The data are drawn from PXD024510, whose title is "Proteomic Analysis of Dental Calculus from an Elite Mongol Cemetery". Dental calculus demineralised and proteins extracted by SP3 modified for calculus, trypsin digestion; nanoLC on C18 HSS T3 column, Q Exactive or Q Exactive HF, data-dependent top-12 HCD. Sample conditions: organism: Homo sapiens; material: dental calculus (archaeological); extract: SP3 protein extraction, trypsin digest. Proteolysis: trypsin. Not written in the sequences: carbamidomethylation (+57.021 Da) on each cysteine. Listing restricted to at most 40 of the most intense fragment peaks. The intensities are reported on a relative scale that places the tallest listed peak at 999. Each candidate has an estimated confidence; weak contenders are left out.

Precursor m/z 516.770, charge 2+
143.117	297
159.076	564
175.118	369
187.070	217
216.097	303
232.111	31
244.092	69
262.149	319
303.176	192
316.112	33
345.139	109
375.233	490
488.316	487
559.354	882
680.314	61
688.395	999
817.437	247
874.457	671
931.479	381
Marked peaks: 159.076: b2, 175.118: y1, 187.070: internal GE, 216.097: b3, 244.092: internal GGE, 262.149: y2, 316.112: internal GEE, 345.139: b4, 375.233: y3, 488.316: y4, 559.354: y5, 688.395: y6, 817.437: y7, 874.457: y8, 931.479: y9
Suggested sequence: TGGEEALLSR
Estimated probability: 0.99
Close rivals: none
Modified residues: none; Intensity explained: 91%; Backbone bonds with an ion: 9 of 9; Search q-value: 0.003